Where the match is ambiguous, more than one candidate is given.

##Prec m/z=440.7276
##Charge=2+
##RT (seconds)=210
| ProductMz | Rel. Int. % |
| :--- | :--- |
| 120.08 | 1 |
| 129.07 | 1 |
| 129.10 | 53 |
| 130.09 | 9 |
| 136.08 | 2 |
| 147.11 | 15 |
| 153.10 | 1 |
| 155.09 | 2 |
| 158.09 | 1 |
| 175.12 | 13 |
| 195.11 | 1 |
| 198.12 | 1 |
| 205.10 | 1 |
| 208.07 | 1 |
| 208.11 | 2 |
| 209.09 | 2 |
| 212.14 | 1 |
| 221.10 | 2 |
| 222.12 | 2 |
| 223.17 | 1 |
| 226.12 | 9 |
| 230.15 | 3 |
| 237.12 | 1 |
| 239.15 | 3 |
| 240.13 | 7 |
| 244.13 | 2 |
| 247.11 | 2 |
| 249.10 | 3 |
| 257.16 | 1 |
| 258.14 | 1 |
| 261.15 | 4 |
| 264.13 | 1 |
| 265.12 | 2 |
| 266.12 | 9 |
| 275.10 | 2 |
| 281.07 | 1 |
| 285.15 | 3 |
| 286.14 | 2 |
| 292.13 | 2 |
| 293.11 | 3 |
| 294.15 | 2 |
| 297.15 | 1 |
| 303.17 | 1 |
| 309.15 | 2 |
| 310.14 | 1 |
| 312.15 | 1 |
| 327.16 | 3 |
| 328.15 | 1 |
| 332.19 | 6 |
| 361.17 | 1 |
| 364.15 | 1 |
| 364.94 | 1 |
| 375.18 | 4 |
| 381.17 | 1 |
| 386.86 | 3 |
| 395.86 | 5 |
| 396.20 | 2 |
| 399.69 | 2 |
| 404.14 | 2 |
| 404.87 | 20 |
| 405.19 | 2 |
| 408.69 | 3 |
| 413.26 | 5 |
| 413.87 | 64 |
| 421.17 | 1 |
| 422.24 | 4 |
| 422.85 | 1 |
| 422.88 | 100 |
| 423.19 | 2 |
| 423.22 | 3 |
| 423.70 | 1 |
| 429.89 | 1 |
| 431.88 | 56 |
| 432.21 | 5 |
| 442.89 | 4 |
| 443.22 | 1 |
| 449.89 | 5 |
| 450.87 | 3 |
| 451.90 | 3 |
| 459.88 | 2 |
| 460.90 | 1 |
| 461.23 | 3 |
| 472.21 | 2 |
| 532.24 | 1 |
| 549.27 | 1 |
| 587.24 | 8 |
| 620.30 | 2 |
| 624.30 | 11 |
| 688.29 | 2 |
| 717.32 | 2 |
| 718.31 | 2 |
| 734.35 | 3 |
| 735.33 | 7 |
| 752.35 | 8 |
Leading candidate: KQYEANK
Confidence: secure, 99%
PTMs: none | Precursor mass error: -5.0 ppm | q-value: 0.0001 | From protein: Nebulin (Neb, A0A571BF58) | Position in protein: 6308-6314 | Precursor neutral mass: 879.441 Da | Order taken from the database: none
Fragment matches: y1-H2O at 129.10; y1-NH3 at 130.09; imm. Y at 136.08; y1 at 147.11; b2-H2O at 239.15; b2-NH3 at 240.13; y2-NH3 at 244.13; b2 at 257.16; y2 at 261.15; y3 at 332.19; precursor-NH3++ at 432.21; y4-H2O at 443.22; y4 at 461.23; b4-NH3 at 532.24; b4 at 549.27; b5 at 620.30; y5 at 624.30; b6-NH3 at 717.32; b6 at 734.35; y6-NH3 at 735.33; y6 at 752.35

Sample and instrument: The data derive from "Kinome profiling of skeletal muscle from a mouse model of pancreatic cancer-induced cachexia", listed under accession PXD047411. Sample from Mus musculus. Experimental condition: strain: C57BL/6J; material: quadriceps muscle; extract: multiplexed kinase inhibitor bead enrichment. Digestion protease: trypsin. Instrument = Q Exactive HF; fragmentation = HCD.